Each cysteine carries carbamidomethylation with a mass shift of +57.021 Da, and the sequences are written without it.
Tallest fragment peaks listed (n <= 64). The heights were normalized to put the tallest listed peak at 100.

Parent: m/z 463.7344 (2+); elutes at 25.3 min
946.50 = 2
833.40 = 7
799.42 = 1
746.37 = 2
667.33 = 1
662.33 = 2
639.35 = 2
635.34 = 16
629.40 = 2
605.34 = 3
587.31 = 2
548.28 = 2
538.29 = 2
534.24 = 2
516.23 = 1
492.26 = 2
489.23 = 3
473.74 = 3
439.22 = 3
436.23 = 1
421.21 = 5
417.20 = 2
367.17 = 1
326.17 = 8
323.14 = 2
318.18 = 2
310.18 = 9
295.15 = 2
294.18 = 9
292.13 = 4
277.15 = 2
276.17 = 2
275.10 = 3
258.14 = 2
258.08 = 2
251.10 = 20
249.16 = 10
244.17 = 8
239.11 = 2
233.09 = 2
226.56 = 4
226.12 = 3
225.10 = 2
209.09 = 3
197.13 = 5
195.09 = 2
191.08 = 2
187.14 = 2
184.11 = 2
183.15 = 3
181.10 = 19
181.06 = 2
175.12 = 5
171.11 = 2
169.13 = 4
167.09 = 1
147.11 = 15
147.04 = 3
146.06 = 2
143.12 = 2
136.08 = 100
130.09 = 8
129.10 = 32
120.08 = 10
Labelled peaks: 136.08 -> imm(Y), 129.10 -> y1-H2O, 635.34 -> y5, 147.11 -> y1, 310.18 -> y2, 326.17 -> int PVE, 130.09 -> y1-NH3, 197.13 -> int PV, 421.21 -> y3-H2O, 169.13 -> int PV-CO, 292.13 -> b2, 275.10 -> b2-NH3, 439.22 -> y3, 226.12 -> int QP, 489.23 -> int PVEY, 746.37 -> y6-NH3, 538.29 -> y4
Proposed sequence: YQPVEYK
Confidence: 99%
PTMs: none
Elemental formula: C44H63N9O13
Precursor mass error: -0.3 ppm
Intensity explained: 57%
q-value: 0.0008
Specificity: one end was not made by the enzyme

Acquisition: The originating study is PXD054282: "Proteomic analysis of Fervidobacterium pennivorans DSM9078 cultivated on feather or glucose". The sample material stems from Fervidobacterium pennivorans DSM 9078. Sample conditions: strain: DSM 9078; genome: CP003260. The digest was prepared with trypsin. The mass spectrometer used for acquisition was Orbitrap Exploris 480.